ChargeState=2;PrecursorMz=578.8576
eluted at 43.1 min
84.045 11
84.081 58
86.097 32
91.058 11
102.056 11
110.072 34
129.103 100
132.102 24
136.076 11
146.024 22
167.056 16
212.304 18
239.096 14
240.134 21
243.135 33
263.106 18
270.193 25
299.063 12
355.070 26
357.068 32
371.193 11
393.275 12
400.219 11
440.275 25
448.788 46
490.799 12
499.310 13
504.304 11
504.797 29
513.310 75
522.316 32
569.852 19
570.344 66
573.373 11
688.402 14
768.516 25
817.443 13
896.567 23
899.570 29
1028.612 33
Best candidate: KEKRIIQEL
Estimated confidence: 99%
Lower-ranked matches: none found
Elemental formula: C51H93N15O15
Calculated mass: 1155.6976 Da
Error: +2.7 ppm
Bonds covered: 5 of 8
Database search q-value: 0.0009
Order taken from the database: K3-I6
Peaks accounted for: Imm-E-H2O = 84.045, Imm-K-NH3 = 84.081, Imm-L/I = 86.097, Imm-E = 102.056, y1 = 132.102, b2-H2O = 240.134, y2-H2O = 243.135, internal RI = 270.193, y3-H2O = 371.193, b7-NH3^2 = 440.275, b7^2 = 448.788, b8-H2O^2 = 504.304, b8-NH3^2 = 504.797, b8^2 = 513.310, parent-H2O^2 = 569.852, parent-NH3^2 = 570.344, b6 = 768.516, b7 = 896.567, y7 = 899.570, y8 = 1028.612

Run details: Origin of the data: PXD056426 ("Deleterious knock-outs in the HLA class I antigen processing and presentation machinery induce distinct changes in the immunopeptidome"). The sample is from Homo sapiens. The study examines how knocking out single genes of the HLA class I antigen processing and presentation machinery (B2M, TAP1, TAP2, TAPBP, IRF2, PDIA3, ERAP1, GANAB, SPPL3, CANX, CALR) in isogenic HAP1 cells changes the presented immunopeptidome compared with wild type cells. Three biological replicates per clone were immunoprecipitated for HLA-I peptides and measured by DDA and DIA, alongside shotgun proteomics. The peptides were not produced by a protease digestion step. Setup: Q Exactive HF, HCD.